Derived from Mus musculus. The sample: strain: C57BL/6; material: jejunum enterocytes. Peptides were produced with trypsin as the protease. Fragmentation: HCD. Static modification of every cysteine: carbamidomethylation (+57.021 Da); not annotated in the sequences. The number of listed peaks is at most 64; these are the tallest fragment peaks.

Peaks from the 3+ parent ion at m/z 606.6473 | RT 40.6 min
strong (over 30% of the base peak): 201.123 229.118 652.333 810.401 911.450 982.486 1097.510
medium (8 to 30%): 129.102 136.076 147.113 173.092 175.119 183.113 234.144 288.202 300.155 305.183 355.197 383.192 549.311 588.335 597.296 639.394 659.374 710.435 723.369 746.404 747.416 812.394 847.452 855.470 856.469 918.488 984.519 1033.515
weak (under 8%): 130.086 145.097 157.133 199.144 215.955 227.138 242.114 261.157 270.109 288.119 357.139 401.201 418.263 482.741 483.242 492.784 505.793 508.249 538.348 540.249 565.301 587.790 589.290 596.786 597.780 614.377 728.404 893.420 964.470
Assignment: (+42.01)-ASGLHAADQNTATHLIR
Confidence in the match: outside chance
Other possibilities: none found
Peak labels: [(175.119, "y1"), (288.202, "y2"), (538.348, "y4"), (639.394, "y5"), (710.435, "y6"), (508.249, "b5"), (893.420, "b9"), (173.092, "a2")]